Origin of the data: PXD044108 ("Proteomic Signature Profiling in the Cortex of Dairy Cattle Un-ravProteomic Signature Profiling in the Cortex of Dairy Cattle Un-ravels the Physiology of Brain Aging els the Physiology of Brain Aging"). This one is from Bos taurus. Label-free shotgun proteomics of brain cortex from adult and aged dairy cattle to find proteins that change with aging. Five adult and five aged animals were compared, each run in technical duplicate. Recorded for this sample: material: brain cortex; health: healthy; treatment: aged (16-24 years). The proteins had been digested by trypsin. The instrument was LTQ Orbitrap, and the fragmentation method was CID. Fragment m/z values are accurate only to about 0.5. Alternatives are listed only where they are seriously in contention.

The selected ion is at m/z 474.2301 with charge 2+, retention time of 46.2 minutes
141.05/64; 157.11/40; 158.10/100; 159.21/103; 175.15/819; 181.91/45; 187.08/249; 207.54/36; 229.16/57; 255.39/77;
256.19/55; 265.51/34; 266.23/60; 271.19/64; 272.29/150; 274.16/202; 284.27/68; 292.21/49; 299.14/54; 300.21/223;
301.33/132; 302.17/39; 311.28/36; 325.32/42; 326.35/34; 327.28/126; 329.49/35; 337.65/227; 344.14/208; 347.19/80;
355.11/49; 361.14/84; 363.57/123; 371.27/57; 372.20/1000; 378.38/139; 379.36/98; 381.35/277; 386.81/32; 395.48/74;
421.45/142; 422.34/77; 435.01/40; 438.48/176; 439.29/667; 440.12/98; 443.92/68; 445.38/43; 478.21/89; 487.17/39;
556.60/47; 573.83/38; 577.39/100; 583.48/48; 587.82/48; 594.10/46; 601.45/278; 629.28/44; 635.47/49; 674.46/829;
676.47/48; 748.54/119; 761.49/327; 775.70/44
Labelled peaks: 347.19 y3 +AEK, 478.21 y4 +M, 577.39 y5 +V, 674.46 y6 +P, 761.49 y7 +S, 381.35 y7(2+), 187.08 b2 +DA, 274.16 b3 +S, 371.27 b4 +P, 601.45 b6 +VM, 159.21 a2
Potential peptides:
  DASPVMAEK - 98%
Modified residues: none | Molecular formula: C39H66N10O15S | Bonds covered: 5 of 8 | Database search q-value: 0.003 | Protein match: Microtubule-associated protein (MAP2, F1MEW3) | Organism: Bos taurus | Precursor neutral mass: 946.446 Da | Order not shown by the fragments: D1-A2, A7-K9